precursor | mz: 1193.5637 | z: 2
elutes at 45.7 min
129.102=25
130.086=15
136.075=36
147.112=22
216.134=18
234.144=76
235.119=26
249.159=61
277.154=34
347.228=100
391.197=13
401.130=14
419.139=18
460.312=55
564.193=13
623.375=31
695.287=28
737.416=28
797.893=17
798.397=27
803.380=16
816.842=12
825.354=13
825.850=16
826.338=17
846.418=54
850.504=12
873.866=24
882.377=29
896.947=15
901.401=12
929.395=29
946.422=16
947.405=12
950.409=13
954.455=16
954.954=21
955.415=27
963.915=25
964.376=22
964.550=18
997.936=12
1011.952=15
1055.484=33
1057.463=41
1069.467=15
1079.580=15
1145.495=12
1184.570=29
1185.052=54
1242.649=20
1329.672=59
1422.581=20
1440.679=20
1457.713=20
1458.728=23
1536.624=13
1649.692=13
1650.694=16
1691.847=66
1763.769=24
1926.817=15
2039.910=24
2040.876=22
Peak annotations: y1+ (147.112), y2+ (234.144), y3+ (347.228), y4+ (460.312), y5+ (623.375), y6+ (737.416), y7+ (850.504), y8+ (964.550), y9+ (1079.580), y10+ (1242.649), y11+ (1329.672), y12+ (1457.713), y13++ (797.893), y14+ (1691.847), y14++ (846.418), y15++ (896.947), y16++ (954.455), y18++ (1055.484), b2+ (277.154), b6+ (695.287), b8+ (929.395), b9+ (1057.463), b12+ (1422.581), b13+ (1536.624), b14+ (1649.692), b14++ (825.354), b15+ (1763.769), b15++ (882.377), b16+ (1926.817), b16++ (963.915), b17+ (2039.910), y1-H2O+ (129.102), y1-NH3+ (130.086), y2-H2O+ (216.134), y12-NH3+ (1440.679), b14-NH3++ (816.842), b15-NH3++ (873.866), b16-NH3++ (955.415), b17-NH3++ (1011.952), a2+ (249.159), a8+ (901.401), parent-H2O++ (1184.570), parent-NH3++ (1185.052), int PH (235.119), int LNY (391.197), int SDDT (419.139), imm(Y) (136.075), y13++ isotope (798.397), b14++ isotope (825.850), y16++ isotope (954.954), y12+ isotope (1458.728), b14+ isotope (1650.694)
Proposed peptide: YISDDTPHQSYDNLNYILSK [very high]
Modified residues: none
From protein: 3 beta-hydroxysteroid dehydrogenase/Delta 5-->4-isomerase type 2 (HSD3B2, P26439)
Protein positions: 254-273
Observed mass: 2385.113 Da

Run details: The biological source of the sample is Homo sapiens. Fragmentation was done with HCD.